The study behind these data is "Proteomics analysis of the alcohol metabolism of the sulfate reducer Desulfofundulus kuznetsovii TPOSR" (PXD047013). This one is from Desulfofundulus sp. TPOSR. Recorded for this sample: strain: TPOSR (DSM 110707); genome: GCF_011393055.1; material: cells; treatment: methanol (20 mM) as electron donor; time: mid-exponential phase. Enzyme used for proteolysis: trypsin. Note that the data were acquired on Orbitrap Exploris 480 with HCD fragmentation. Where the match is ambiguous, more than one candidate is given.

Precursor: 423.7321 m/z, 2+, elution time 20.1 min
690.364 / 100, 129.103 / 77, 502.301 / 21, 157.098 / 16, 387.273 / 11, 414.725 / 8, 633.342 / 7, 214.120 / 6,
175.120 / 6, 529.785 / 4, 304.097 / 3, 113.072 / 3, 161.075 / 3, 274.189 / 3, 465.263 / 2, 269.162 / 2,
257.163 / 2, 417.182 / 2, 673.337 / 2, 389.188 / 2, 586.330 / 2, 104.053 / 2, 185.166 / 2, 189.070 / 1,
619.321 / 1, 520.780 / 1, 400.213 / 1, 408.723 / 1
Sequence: GVGMDIVR
P(correct): 99%
Formula: C35H63N11O11S
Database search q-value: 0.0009
Residues whose order the peaks leave open: G1-V2
Ion assignments: y6 690.364, a2 129.103, y4 502.301, b2 157.098, y3 387.273, p-18^2 414.725, y5 633.342, b3 214.120, y1 175.120, int(GMD) 304.097, int(GM-28) 161.075, y2 274.189, y2-17 257.163, int(GMDI) 417.182, y6-17 673.337, immonium M 104.053, int(GM) 189.070